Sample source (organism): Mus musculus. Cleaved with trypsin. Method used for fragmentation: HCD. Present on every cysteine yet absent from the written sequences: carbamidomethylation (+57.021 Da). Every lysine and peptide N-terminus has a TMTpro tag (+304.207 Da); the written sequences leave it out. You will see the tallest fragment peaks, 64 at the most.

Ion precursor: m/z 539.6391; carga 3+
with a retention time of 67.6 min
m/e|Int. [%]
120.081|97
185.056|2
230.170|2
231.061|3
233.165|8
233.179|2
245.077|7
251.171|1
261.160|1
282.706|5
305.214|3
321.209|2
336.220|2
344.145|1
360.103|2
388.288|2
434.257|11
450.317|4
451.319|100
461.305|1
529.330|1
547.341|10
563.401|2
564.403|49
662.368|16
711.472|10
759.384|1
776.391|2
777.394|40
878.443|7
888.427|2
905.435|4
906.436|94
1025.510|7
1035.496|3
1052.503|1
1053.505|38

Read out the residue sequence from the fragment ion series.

At charge 3+, a precursor m/z of 539.6391 gives a neutral mass of 1615.895 Da.

The y series is read from the C-terminus and starts from water plus a proton (19.018):
y1 451.319: +432.301 = K(+304.21)
y2 564.403: +113.084 = L/I
y3 711.472: +147.069 = F
Delta mass, final y ion to intact peptide (MH+): 905.43 = a gap, left open

b-ion series, N-terminus onward, starting at 1.007 (a proton):
b1 434.257: +433.250 = E with the terminal +304.21
b2 547.341: +113.084 = L/I
b3 662.368: +115.027 = D
b4 777.394: +115.026 = D
b5 906.436: +129.042 = E
b6 1053.505: +147.069 = F
Last b -> MH+ - H2O (whole peptide): 545.39 = a gap (could be K(+304.21) + L/I, in either order)

Peptide match EIDDEFIK; calc. mass 1615.895 Da. The steps do not tell L from I, so the letters chosen there are not shown by the ladders.

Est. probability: 0.99
Peak annotations: 120.081: F immonium; 231.061: int. DD; 233.165: int. FI-CO; 245.077: int. DE; 261.160: int. FI; 282.706: y2++; 305.214: tag ion; 344.145: int. IDD; 360.103: int. DDE; 434.257: b1; 451.319: y1; 529.330: b2-H2O; 547.341: b2; 564.403: y2; 662.368: b3; 711.472: y3; 759.384: b4-H2O; 777.394: b4; 878.443: a5; 888.427: b5-H2O; 906.436: b5; 1025.510: a6; 1035.496: b6-H2O; 1053.505: b6